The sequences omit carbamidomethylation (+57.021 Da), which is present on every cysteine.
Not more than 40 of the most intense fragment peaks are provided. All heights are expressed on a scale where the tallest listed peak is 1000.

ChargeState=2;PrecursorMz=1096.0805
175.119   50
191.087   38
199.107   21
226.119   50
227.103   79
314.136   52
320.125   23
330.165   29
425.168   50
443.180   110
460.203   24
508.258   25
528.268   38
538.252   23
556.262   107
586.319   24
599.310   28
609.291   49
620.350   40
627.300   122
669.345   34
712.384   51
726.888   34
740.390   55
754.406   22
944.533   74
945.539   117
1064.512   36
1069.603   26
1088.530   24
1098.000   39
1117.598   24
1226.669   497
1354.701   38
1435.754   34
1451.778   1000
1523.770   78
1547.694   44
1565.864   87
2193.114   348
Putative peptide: ALPESELPQPGQPLNGPPPPR (confidence 0.90)
Mass error: +1.4 ppm; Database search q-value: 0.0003; Organism: Streptomyces rimosus; Measured neutral mass: 2190.146 Da; Order not shown by the fragments: A1-E6, P8-Q9, P10-Q12, P13-N15, G16-P20
Ions assigned:
1451.778,y14
1226.669,y12
627.300,b6
443.180,int. PESE
556.262,int. PESEL
227.103,int. PE
944.533,y9
740.390,b7
314.136,int. PES
712.384,a7
175.119,y1
226.119,int. PQ
609.291,b6-H2O
620.350,y6
669.345,y13-NH3(2+)
330.165,int. SEL
199.107,int. PE-CO

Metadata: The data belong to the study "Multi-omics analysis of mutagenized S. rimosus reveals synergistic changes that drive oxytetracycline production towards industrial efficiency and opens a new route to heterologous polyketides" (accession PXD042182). Source organism: Streptomyces rimosus subsp. rimosus. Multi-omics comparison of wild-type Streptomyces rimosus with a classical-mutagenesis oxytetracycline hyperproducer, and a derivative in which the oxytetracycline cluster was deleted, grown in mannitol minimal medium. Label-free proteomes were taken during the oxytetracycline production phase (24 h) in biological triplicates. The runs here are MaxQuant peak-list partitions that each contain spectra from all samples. Recorded for this sample: material: cells. Enzyme: trypsin. The spectra were recorded on Q Exactive HF. Fragments with a clear isotope pattern were recalculated as singly charged ions.